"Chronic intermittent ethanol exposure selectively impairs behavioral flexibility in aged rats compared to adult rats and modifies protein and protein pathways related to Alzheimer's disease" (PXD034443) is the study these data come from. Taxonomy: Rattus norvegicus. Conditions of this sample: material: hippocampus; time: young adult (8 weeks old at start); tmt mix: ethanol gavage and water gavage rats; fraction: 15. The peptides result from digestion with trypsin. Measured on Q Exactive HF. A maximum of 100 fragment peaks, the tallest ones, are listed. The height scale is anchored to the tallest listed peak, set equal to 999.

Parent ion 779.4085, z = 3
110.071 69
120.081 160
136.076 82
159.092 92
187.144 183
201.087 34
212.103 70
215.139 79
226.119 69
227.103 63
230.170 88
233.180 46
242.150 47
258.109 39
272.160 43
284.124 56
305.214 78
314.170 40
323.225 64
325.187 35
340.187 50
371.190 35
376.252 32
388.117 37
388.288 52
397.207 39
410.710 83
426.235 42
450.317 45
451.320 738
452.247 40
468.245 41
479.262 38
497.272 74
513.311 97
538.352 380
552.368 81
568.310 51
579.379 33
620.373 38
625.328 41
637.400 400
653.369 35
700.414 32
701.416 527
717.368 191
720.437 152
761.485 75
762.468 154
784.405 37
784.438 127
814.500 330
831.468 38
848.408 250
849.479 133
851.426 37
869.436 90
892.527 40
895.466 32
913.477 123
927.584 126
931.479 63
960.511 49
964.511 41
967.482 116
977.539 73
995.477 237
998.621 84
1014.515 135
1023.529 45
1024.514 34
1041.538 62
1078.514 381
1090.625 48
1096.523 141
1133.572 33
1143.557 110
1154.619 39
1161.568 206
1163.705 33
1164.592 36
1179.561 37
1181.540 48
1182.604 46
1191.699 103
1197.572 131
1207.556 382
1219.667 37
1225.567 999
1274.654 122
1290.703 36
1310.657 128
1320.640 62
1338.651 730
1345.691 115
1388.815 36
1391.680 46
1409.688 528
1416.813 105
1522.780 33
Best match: TLGTAAAGPELAELQEM[Oxidation]WK[TMTpro]
Confidence: 99%
Modified residues: oxidation on M17 and a TMTpro tag on K19 | Formula: C97[13C]7H167N23[15N]2O33S | Calculated mass: 2335.2054 Da | Precursor error: -0.8 ppm | Matched intensity: 28% | Bond coverage: 9 of 18 | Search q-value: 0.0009 | Protein: Spectrin beta chain, non-erythrocytic 2 (Sptbn2, Q9QWN8) | Protein's organism: Rattus norvegicus | Residues whose order the peaks leave open: T1-L2, T4-E10, L11-E13
Fragment ions:
immonium W: 159.092
a2: 187.144
b2: 215.139
AGP internal: 226.119
b3: 272.160
GPE internal: 284.124
cleaved tag: 305.214
ELA internal: 314.170
PEL internal: 340.187
ELQ internal: 371.190
GPEL internal: 397.207
b5-H2O: 426.235
y1: 451.320
b6-H2O: 497.272
b7-H2O: 568.310
y2-NH3: 620.373
b8-H2O: 625.328
y2: 637.400
y3-CH4SO: 720.437
y3: 784.438
y4-CH4SO: 849.479
b10-H2O: 851.426
b10: 869.436
y4-H2O: 895.466
y4: 913.477
b11-H2O: 964.511
y5-CH4SO: 977.539
y5-H2O: 1023.529
y5-NH3: 1024.514
y5: 1041.538
y6-CH4SO: 1090.625
y6: 1154.619
b13-H2O: 1164.592
b13: 1182.604
y7-CH4SO: 1219.667
y8-CH4SO: 1290.703